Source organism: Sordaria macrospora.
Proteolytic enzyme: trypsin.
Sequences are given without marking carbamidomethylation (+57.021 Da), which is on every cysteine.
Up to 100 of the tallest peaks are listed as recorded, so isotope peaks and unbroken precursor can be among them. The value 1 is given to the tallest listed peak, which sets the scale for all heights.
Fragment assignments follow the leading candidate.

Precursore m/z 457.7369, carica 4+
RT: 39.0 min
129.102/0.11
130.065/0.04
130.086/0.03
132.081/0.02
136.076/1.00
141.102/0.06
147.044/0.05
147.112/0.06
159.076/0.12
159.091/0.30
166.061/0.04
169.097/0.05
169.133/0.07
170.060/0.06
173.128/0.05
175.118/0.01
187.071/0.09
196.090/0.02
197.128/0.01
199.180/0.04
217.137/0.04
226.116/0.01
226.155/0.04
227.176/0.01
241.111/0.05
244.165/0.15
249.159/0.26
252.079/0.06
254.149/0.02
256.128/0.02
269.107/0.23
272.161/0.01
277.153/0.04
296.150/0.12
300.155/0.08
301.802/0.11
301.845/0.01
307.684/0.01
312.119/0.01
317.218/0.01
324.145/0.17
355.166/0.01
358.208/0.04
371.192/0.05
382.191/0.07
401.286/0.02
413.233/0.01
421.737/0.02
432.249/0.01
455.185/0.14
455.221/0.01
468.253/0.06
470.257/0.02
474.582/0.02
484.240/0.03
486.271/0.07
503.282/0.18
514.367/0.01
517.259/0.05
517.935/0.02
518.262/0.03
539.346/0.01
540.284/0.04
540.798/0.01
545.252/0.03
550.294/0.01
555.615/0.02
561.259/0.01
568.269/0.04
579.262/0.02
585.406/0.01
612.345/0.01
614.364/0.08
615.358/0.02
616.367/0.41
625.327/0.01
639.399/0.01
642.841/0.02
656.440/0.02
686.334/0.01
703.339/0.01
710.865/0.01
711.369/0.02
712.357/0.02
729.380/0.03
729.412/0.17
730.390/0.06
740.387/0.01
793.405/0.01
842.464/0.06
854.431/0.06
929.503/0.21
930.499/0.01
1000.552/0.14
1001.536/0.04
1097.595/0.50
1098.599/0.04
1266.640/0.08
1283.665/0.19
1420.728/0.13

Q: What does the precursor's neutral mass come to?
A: By the relation M = (m/z − 1.00728) × 4, M is 1826.918 Da.

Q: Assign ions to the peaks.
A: Y immonium 136.076, y10 1097.595, W immonium 159.091, a2 249.159, internal MH 269.107, y8 929.503, y11 1283.665, internal HW 324.145, y2 244.165, y9 1000.552, internal MHW 455.185, y12 1420.728, internal HW-CO 296.150, internal AS 159.076, y1-H2O 129.102, y5 614.364, y11-NH3 1266.640, internal LMH 382.191, y4 486.271, internal PA-CO 141.102, y7 842.464, y1 147.112, y4-H2O 468.253, internal PA 169.097, a4 517.259, internal MH-CO 241.111, internal LMHW 568.269, y3 358.208, y2-H2O 226.155, y10+i 1098.599, y10-H2O(2+) 540.284, b2 277.153, b4 545.252, a4+i 518.262, y1-NH3 130.086, internal PASLD 484.240, y6 729.380, internal PAS 256.128, y6-H2O 711.369, internal ASL-H2O 254.149, y7(2+) 421.737, y6-NH3 712.357, y13(3+) 517.935, y14(3+) 555.615, y8+i 930.499, internal ASL 272.161, y5(2+) 307.684, y12(2+) 710.865, y10-NH3(2+) 540.798, y7-NH3(2+) 413.233

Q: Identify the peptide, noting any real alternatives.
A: YLMHWPASLDKQNPK [99%]

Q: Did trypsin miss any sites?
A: No cut occurred after K11, so the count is 1.

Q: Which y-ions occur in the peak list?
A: y1, y2, y3, y4, y5, y6, y7, y8, y9, y10, y11, y12, y13 and y14.

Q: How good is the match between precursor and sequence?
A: Computed m/z 457.7357, giving +2.6 ppm error.

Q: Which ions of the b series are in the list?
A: b2 and b4.